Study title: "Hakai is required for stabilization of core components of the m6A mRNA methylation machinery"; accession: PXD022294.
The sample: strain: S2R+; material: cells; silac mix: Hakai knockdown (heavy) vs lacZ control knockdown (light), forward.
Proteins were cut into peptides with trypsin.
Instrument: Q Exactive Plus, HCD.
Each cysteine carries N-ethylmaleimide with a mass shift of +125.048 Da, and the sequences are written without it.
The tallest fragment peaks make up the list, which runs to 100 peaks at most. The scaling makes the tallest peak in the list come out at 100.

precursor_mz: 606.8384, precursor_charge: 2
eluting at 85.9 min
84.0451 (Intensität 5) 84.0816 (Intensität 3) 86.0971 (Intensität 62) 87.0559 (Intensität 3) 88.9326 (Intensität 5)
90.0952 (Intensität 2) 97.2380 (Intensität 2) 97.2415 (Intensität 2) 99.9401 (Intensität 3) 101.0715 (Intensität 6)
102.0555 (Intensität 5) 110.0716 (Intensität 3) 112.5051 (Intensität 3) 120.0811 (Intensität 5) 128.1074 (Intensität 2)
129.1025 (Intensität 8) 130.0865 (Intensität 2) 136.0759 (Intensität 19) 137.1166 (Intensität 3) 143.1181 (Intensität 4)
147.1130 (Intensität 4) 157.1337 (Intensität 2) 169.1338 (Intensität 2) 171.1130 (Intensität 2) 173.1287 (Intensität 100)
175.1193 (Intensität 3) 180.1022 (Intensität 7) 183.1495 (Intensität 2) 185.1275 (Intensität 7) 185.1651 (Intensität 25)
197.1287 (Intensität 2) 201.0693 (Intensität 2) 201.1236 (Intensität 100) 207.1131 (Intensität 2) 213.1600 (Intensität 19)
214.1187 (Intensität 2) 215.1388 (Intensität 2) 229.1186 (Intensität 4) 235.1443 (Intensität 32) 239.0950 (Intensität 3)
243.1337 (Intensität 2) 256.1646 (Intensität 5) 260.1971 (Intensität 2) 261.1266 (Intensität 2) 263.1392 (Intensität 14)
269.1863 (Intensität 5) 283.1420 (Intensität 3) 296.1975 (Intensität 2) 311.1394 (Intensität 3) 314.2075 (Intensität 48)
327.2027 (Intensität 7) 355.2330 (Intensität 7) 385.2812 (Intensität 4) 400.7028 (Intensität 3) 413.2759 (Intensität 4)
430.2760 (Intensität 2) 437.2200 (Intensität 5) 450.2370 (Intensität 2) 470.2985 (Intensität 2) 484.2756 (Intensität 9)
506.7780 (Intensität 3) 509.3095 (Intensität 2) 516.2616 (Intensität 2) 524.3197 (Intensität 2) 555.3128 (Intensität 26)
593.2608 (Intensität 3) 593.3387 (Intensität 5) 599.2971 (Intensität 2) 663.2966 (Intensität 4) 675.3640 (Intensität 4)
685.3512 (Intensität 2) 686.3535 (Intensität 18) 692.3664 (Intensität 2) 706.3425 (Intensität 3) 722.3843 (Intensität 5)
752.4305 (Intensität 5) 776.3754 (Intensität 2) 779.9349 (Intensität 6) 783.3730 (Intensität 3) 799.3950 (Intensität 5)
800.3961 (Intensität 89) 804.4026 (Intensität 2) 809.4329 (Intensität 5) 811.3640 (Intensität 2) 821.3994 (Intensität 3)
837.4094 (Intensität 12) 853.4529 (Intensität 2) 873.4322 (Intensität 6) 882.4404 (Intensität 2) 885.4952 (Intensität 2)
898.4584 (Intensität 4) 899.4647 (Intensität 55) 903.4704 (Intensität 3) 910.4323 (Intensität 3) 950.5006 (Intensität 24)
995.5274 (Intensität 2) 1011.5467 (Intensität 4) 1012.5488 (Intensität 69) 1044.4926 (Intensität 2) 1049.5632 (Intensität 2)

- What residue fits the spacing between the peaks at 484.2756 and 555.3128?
  The separation is 71.0372, consistent with alanine (A) at residue mass 71.0371.

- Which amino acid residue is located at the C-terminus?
  Arginine [R].

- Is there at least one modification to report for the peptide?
  Yes, a heavy SILAC label on R11.

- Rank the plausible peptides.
  TVLVNMAEVAR[Label:13C(6)15N(4)] (high, 99%)

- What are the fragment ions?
  84.05	imm. E-H2O
86.10	imm. L/I
87.06	imm. N
102.06	imm. E
143.12	internal VA-CO
171.11	internal VA
173.13	a2
185.13	y1
185.17	internal VL-CO
201.12	b2
213.16	internal VL
214.12	internal VN
229.12	internal EV
256.16	y2
296.20	b3-H2O
314.21	b3
327.20	internal LVN
355.23	y3
385.28	a4
400.70	y7^2+
413.28	b4
450.24	y8^2+
484.28	y4
506.78	y9^2+
509.31	b5-H2O
555.31	y5
686.35	y6
783.37	y7-NH3
800.40	y7
882.44	y8-NH3
899.46	y8
995.53	y9-NH3
1012.55	y9

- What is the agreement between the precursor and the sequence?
  The calculated m/z equals 606.8359; accordingly, the error equals +4.2 ppm.

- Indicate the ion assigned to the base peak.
  The annotation at m/z 173.1287 is a2, which stands for the first 2 residues (TV), charge 1+, minus CO.

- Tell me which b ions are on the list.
  b2, b3 and b4.

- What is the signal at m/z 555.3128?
  m/z 555.3128, ion y5, the last 5 residues (AEVAR), charge 1+.